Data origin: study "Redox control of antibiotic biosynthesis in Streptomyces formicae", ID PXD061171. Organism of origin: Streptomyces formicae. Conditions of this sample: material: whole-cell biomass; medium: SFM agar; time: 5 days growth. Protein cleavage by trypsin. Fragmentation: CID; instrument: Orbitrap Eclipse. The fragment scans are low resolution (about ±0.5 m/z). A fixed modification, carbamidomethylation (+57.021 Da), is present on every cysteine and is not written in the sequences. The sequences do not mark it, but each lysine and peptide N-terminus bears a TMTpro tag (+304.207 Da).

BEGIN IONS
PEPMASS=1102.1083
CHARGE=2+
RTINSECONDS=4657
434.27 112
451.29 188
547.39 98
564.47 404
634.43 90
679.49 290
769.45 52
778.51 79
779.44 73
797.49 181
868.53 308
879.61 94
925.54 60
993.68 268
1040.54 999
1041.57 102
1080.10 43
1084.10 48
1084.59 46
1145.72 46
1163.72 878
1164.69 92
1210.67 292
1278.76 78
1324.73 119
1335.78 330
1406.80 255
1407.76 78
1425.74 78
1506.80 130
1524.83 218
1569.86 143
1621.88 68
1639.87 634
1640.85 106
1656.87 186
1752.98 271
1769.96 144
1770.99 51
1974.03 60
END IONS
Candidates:
  ELSYAGDGINTVDLK (confidence 0.99)
Mods: only the fixed ones | Chemical formula: C85[13C]14H161N19[15N]4O32 | Bond coverage: 13 of 14 | From protein: Phosphate-binding protein (KY5_3809, A0A291QBG6) | Location: 253-267 | Protein's organism: Streptomyces formicae | Precursor neutral mass: 2202.202 Da
Interpreted peaks: 1040.54 [b7], 1163.72 [y8], 1639.87 [b13], 564.47 [y2], 1335.78 [y10], 868.53 [b5], 1210.67 [b9], 679.49 [y3], 1752.98 [b14], 993.68 [y6], 1406.80 [y11], 1524.83 [b12], 451.29 [y1], 1656.87 [y13], 797.49 [b4], 1769.96 [y14], 1569.86 [y12], 1506.80 [b12-H2O], 1324.73 [b10], 434.27 [b1], 1640.85 [b13 13C], 1041.57 [b7 13C], 547.39 [b2], 879.61 [y5], 1164.69 [y8 13C], 634.43 [b3], 778.51 [y4], 1425.74 [b11], 1278.76 [y9], 1621.88 [b13-H2O], 925.54 [b6], 769.45 [a4], 1770.99 [y14 13C], 1145.72 [y8-H2O]